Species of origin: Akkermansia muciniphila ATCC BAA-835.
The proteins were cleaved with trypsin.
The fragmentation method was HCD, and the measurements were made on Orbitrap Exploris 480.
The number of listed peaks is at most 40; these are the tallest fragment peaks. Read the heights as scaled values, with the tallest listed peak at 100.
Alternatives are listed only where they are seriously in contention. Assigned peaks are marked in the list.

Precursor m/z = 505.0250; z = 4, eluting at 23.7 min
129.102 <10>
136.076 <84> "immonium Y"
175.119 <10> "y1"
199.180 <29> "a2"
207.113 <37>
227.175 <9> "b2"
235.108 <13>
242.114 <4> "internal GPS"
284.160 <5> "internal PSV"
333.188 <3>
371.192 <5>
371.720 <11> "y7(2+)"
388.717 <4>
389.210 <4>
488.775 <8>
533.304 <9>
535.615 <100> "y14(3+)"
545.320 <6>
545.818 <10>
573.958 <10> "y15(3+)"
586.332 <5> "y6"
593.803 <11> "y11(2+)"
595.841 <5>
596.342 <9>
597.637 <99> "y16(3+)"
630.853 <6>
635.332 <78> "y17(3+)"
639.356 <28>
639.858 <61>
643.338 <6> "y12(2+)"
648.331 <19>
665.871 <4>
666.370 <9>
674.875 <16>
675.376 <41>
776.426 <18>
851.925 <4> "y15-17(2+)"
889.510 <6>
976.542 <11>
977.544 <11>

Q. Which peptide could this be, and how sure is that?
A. ILADYRVPMTDRGPSVAR
Estimated confidence: 99%

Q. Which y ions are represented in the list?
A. y1, y6, y7, y11, y12, y14, y15, y16 and y17.